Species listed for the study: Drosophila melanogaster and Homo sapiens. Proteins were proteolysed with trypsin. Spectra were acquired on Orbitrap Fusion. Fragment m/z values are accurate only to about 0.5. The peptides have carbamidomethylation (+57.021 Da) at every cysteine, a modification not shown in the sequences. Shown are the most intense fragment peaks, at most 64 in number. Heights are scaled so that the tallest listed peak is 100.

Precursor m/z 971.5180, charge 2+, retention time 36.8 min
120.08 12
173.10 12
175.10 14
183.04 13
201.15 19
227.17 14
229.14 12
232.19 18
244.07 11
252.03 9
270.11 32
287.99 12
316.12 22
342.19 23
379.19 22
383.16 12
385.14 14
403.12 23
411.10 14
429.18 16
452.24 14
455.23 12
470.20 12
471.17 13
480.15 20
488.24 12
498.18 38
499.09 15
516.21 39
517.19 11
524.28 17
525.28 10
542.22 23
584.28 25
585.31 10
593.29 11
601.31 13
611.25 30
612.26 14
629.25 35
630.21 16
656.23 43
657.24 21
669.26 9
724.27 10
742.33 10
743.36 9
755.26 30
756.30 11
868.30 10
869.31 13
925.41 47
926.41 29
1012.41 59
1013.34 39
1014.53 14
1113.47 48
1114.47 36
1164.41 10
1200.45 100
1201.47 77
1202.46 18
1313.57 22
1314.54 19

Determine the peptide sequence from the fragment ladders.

The precursor at m/z 971.5180, charge 2+, has a neutral mass of 1941.021 Da.

y series, read from the C-terminus, starting from water plus a proton (19.018):
y1 175.10: +156.08 = R
y2 232.19: +57.09 = G
y3 379.19: +147.00 = F
y4 542.22: +163.03 = Y
y5 656.23: +114.01 = N
y6 755.26: +99.03 = V
y7 868.30: +113.04 = L/I
y8 925.41: +57.11 = G
y9 1012.41: +87.00 = S
y10 1113.47: +101.06 = T
y11 1200.45: +86.98 = S
y12 1313.57: +113.12 = L/I
MH+ - last y ion: 628.46 = a gap, left open

We read the b series from the N-terminus, starting from a proton (1.007):
b2 201.15: +200.14 = possibly A + E, or L/I + S, or T + V (order not shown)
b3 287.99: +86.84 = S
b5 516.21: +228.22 = possibly D + L/I, or E + V, or M + P, or N + N (order not shown)
b6 629.25: +113.04 = L/I
b7 742.33: +113.08 = L/I

Result: [200.14 Da]S[228.22 Da]LLSTSGLVNYFGR, incomplete where a mass is shown. L = Leu or Ile.

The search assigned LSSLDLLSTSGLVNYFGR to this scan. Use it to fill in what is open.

- LS: calculated 200.116, observed 200.14
- LD: calculated 228.111, observed 228.22
The peptide's calculated mass is 1941.021 Da.

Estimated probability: 0.99
Ion assignments:
120.08: F immonium
173.10: a2
175.10: y1
183.04: b2-H2O
201.15: b2
232.19: y2
270.11: b3-H2O
287.99: b3
379.19: y3
383.16: b4-H2O
488.24: a5
498.18: b5-H2O
499.09: b5-H2O iso1
516.21: b5
517.19: b5 iso1
542.22: y4
601.31: a6
611.25: b6-H2O
612.26: b6-H2O iso1
629.25: b6
630.21: b6 iso1
656.23: y5
657.24: y5 iso1
724.27: b7-H2O
742.33: b7
755.26: y6
756.30: y6 iso1
868.30: y7
925.41: y8
926.41: y8 iso1
1012.41: y9
1013.34: y9 iso1
1113.47: y10
1114.47: y10 iso1
1200.45: y11
1201.47: y11 iso1
1313.57: y12
1314.54: y12 iso1